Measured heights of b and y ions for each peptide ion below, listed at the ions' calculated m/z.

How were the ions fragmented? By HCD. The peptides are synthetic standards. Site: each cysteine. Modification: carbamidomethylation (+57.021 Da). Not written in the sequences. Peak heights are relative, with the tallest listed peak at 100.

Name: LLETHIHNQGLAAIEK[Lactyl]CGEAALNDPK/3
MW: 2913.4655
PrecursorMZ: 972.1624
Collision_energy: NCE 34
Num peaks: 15
147.113 29 y1
227.175 20 b2
244.166 100 y2
479.759 17 b8^2
572.299 65 b10^2
586.320 37 y5
628.841 53 b11^2
657.357 30 y6
664.359 74 b12^2
699.878 37 b13^2
728.394 26 y7
914.458 42 y9
978.988 28 y18^2
1256.675 29 b11
1327.712 26 b12

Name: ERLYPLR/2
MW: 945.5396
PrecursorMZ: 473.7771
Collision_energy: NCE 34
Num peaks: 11
175.119 100 y1
286.151 15 b2
288.203 6 y2
330.179 7 b5^2
385.256 43 y3
399.235 6 b3
409.256 52 y6^2
548.319 20 y4
562.298 41 b4
661.403 38 y5
772.435 23 b6

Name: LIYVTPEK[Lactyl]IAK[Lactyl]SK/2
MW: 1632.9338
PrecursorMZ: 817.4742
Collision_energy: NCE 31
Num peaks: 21
147.113 60 y1
227.175 79 b2
234.145 12 y2
390.239 50 b3
434.261 29 y3
474.274 1 y7^2
489.307 12 b4
505.298 23 y4
522.800 21 y8^2
573.324 10 y9^2
590.355 11 b5
618.382 13 y5
687.408 1 b6
744.421 2 b12^2
760.932 1 y12^2
816.450 2 b7
947.541 5 y7
1044.594 100 y8
1145.641 63 y9
1244.710 16 y10
1407.773 13 y11

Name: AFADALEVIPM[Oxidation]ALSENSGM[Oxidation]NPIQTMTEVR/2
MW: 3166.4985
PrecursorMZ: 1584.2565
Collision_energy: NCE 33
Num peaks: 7
175.119 100 y1
476.214 42 b5
504.278 35 y4
718.341 70 b7
736.366 73 y6
817.409 34 b8
1074.561 69 y9

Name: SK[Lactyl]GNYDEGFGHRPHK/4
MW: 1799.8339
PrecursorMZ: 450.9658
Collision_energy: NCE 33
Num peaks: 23
147.113 22 y1
284.172 9 y2
288.155 100 b2
312.503 1 y8^3
337.696 17 y5^2
345.177 42 b3
366.207 39 y6^2
381.224 31 y3
422.179 1 b11^3
439.741 27 y7^2
459.220 73 b4
468.252 81 y8^2
486.229 1 y12^3
532.773 50 y9^2
537.326 29 y4
590.286 34 y10^2
622.283 42 b5
671.818 3 y11^2
674.385 18 y5
731.406 50 y6
737.310 11 b6
878.474 5 y7
935.496 6 y8

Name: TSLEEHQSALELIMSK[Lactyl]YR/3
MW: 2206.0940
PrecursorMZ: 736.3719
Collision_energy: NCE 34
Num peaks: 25
175.119 20 y1
189.087 5 b2
302.171 2 b3
338.182 8 y2
435.231 3 y6^2
456.707 4 b8^2
491.773 2 y7^2
492.225 5 b9^2
538.298 11 y3
548.767 3 b10^2
613.288 7 b11^2
625.330 55 y4
697.315 5 b6
756.371 100 y5
825.374 10 b7
869.455 48 y6
912.406 8 b8
982.539 27 y7
983.443 21 b9
1096.527 19 b10
1111.582 11 y8
1224.666 2 y9
1225.570 44 b11
1338.654 18 b12
1451.738 2 b13

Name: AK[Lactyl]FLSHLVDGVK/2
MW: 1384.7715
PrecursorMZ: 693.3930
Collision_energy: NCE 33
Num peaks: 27
147.113 33 y1
246.181 4 y2
272.160 100 b2
303.203 34 y3
384.224 3 y7^2
418.230 19 y4
419.229 50 b3
427.740 7 y8^2
435.248 3 b7^2
484.282 3 y9^2
517.298 18 y5
532.313 5 b4
557.816 20 y10^2
570.806 3 b10^2
619.345 3 b5
630.382 20 y6
657.874 17 y11^2
756.404 9 b6
767.441 30 y7
854.473 62 y8
869.488 13 b7
967.557 49 y9
968.556 27 b8
1083.583 18 b9
1114.625 88 y10
1140.605 17 b10
1239.673 8 b11

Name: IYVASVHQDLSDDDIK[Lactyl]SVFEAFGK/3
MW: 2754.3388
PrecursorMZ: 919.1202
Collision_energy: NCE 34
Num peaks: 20
147.113 41 y1
204.134 62 y2
277.155 91 b2
351.203 70 y3
376.223 15 b3
422.240 76 y4
447.260 8 b4
551.282 30 y5
698.351 88 y6
770.420 11 b7
797.419 31 y7
884.451 100 y8
898.478 12 b8
1013.505 28 b9
1084.567 56 y9
1126.589 16 b10
1213.621 11 b11
1328.648 9 b12
1558.702 51 b14
1671.786 13 b15

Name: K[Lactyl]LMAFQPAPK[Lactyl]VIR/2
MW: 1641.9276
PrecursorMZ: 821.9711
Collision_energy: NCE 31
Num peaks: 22
175.119 15 y1
288.203 6 y2
314.207 34 b2
387.271 2 y3
396.210 1 b6^2
426.769 1 y7^2
445.248 37 b3
480.255 2 b8^2
516.285 10 b4
587.388 1 y4
663.353 1 b5
678.373 1 b11^2
684.440 13 y5
755.477 4 y6
791.412 5 b6
852.530 100 y7
959.502 1 b8
980.589 32 y8
1056.555 1 b9
1127.657 30 y9
1198.694 24 y10
1329.735 30 y11